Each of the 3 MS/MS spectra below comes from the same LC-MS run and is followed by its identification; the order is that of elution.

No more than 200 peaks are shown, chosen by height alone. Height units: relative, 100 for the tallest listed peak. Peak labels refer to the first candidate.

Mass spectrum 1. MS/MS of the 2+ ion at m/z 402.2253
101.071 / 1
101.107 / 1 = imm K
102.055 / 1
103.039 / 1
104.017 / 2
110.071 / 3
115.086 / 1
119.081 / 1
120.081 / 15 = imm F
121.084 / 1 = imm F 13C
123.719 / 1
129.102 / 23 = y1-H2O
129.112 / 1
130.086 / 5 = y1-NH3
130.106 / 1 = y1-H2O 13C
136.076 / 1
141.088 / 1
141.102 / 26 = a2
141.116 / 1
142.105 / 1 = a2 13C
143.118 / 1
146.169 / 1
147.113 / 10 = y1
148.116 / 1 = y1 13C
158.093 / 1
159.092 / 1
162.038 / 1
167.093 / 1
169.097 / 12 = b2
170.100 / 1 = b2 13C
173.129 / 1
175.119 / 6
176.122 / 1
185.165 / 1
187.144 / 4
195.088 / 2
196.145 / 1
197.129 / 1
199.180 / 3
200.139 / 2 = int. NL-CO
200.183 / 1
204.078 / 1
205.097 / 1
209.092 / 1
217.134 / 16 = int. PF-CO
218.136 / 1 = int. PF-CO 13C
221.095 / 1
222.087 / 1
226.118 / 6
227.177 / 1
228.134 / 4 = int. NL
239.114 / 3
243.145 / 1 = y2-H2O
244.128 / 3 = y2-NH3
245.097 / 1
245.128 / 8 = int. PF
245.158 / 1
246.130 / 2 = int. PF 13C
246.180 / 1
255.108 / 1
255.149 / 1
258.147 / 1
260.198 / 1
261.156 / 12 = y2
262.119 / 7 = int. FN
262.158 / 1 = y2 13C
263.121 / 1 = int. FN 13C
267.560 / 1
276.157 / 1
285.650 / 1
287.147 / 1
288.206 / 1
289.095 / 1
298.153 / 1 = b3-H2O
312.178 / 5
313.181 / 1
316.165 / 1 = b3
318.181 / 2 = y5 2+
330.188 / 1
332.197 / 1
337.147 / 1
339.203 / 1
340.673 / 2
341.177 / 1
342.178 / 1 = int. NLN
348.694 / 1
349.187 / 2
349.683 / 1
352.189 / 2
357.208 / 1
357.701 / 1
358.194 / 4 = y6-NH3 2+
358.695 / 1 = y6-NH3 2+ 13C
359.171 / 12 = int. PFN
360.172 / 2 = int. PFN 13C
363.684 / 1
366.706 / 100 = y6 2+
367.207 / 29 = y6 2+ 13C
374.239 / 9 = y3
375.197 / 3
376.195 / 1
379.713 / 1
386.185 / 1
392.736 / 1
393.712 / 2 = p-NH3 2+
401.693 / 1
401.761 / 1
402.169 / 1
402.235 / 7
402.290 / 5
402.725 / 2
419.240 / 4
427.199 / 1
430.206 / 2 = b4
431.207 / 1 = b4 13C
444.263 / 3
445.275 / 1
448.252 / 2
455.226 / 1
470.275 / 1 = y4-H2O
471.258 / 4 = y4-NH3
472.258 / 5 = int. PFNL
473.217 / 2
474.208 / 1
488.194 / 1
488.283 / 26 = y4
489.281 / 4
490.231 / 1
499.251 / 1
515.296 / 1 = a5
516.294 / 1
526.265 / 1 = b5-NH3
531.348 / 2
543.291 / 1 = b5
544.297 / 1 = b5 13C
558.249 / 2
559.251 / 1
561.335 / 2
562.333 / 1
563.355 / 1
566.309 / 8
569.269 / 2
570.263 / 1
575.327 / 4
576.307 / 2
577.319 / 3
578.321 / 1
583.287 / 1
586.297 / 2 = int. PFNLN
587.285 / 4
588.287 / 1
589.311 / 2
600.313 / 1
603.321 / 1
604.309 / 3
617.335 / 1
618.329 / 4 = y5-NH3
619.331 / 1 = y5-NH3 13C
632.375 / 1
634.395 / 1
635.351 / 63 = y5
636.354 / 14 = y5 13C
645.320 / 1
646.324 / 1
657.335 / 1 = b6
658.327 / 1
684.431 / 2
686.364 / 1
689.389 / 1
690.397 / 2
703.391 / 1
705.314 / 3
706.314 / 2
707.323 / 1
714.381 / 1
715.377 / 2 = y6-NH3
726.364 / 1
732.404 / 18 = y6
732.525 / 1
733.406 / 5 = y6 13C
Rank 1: APFNLNK
Estimated probability: 0.99
PTMs: none
Elemental formula: C37H58N10O10

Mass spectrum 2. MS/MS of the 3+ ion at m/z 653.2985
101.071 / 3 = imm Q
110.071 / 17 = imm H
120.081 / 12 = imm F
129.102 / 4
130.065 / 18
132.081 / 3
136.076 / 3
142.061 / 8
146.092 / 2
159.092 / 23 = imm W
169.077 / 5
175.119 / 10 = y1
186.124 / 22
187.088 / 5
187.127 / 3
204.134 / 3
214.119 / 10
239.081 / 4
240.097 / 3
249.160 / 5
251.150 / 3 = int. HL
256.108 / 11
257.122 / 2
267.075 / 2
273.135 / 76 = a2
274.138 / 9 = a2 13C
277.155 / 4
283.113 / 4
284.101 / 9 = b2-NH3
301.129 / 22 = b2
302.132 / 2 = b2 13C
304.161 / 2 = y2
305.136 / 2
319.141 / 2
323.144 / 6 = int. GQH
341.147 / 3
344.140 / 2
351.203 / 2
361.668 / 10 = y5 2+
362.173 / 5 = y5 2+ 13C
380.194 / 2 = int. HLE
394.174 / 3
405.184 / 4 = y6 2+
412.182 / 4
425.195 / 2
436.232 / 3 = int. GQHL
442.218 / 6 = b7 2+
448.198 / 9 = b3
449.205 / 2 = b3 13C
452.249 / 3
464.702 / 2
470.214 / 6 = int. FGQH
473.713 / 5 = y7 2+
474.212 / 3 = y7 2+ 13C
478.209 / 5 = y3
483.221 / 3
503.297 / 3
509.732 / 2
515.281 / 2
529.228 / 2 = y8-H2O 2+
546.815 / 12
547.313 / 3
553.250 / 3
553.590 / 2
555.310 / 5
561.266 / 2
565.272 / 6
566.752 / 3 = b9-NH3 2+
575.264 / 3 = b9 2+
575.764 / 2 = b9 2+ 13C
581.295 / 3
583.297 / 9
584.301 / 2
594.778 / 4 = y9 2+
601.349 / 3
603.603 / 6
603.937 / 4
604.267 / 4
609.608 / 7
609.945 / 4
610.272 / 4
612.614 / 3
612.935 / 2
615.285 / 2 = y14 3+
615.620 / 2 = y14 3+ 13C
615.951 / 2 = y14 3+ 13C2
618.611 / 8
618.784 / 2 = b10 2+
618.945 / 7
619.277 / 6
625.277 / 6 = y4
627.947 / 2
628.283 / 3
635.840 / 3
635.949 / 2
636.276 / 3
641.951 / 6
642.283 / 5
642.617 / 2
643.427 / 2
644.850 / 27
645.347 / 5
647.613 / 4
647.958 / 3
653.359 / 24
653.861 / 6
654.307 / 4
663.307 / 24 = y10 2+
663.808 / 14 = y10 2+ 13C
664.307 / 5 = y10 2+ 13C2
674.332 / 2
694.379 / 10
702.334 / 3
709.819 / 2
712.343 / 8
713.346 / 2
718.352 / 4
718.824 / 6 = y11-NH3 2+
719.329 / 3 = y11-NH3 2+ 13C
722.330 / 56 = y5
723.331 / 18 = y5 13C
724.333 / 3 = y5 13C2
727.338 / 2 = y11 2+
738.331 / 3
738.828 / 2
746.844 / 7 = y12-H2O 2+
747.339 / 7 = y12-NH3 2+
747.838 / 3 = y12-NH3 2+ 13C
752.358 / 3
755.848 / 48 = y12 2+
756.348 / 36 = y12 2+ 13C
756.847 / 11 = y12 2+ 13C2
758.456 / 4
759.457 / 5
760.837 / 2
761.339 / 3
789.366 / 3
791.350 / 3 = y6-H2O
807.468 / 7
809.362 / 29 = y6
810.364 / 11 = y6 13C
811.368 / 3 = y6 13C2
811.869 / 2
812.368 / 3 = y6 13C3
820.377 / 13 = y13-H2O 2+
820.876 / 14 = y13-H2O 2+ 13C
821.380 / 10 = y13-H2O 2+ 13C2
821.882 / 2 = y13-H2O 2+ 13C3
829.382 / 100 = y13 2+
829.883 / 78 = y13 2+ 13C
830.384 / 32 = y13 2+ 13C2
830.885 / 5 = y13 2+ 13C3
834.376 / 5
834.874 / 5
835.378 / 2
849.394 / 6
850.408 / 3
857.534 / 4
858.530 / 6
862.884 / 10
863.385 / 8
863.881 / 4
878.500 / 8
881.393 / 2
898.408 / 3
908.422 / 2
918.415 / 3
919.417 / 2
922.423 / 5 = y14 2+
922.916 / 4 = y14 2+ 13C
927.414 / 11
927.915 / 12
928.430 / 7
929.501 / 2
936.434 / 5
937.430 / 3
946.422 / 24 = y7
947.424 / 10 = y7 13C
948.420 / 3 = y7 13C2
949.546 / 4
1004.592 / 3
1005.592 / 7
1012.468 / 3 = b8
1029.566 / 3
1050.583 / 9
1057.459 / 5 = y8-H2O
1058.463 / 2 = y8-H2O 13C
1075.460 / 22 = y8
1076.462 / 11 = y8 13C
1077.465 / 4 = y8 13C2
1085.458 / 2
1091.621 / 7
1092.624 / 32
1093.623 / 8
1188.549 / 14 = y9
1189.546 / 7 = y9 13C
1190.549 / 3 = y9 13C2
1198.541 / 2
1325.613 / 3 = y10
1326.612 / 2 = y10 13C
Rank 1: NWFGQHLEHSPFC[+71.0371]ER
Estimated probability: 0.90

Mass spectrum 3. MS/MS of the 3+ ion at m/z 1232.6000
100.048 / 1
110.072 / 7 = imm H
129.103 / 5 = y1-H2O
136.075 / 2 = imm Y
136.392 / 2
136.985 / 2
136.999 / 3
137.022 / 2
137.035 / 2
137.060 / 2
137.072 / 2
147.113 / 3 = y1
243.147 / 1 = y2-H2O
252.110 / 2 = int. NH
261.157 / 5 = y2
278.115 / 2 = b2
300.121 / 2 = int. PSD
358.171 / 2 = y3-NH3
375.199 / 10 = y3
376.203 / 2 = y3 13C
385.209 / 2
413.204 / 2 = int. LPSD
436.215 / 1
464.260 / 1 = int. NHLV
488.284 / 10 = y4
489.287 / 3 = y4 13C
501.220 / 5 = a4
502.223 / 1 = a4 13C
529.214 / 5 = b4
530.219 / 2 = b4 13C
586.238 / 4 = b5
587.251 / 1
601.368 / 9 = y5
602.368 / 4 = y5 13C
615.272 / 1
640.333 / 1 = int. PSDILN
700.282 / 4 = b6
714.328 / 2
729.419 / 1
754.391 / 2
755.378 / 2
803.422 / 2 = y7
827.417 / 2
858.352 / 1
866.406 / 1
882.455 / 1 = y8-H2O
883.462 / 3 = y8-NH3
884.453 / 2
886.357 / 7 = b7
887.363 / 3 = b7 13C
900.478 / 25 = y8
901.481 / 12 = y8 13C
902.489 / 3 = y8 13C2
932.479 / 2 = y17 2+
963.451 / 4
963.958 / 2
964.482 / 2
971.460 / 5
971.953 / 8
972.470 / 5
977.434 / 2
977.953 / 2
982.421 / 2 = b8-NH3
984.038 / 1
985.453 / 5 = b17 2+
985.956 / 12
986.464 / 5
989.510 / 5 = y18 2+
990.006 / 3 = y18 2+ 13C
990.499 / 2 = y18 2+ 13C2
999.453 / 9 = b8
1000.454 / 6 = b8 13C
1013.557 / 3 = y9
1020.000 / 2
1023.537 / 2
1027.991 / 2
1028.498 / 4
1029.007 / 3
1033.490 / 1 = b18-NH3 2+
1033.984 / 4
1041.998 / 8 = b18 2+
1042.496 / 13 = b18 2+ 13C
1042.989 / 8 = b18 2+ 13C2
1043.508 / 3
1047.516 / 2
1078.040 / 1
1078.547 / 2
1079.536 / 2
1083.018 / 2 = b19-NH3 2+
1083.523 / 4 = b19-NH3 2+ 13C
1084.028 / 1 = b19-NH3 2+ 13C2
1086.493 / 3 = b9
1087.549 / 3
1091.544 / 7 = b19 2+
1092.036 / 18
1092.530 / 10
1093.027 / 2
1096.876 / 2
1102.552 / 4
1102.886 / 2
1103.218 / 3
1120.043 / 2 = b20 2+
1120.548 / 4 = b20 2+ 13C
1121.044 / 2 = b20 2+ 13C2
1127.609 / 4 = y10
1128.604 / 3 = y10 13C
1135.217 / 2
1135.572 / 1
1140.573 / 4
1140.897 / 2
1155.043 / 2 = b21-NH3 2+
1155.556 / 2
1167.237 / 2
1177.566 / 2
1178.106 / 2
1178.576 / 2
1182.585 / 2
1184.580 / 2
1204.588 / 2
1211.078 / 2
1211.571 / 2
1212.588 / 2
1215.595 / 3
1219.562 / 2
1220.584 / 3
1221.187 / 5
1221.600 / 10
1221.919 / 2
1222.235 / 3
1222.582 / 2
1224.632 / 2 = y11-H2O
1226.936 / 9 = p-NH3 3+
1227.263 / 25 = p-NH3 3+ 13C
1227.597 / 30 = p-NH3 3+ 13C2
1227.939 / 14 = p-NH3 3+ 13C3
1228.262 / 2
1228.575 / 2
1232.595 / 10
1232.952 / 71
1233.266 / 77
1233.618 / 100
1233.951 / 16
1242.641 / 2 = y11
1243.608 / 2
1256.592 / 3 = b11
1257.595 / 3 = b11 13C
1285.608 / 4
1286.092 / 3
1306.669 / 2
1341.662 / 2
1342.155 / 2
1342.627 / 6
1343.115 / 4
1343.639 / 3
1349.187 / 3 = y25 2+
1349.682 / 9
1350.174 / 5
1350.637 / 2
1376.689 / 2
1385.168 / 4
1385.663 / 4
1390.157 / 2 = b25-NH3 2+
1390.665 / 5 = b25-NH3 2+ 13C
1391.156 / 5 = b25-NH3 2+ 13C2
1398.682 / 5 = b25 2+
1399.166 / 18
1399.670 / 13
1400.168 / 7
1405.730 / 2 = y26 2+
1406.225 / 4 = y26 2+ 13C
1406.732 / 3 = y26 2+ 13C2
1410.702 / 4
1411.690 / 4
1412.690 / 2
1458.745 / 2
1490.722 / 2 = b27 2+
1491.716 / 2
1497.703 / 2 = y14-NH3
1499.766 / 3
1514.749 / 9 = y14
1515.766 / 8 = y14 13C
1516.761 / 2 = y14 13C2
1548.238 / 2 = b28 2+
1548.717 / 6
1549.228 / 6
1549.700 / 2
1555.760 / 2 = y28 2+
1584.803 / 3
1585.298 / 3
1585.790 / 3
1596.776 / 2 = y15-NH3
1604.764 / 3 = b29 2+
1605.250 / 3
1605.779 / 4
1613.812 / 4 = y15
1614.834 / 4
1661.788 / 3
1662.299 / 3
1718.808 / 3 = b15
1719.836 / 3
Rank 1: YNNHGNWISGISFIDNHLVGSQDNLPSDILNNK
Estimated probability: 0.99
PTMs: none
Elemental formula: C162H243N47O53

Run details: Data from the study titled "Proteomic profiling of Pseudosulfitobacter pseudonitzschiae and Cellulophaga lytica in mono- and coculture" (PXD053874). Organisms in this study: Cellulophaga lytica and Pseudosulfitobacter pseudonitzschiae. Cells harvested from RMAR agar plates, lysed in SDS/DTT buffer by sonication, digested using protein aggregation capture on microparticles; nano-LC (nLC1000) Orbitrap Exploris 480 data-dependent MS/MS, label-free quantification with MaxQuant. The sample: material: cells from agar colonies; medium: RMAR agar (1.2% agar). The peptides result from digestion with trypsin. Instrument: Orbitrap Exploris 480 (fragmentation by HCD).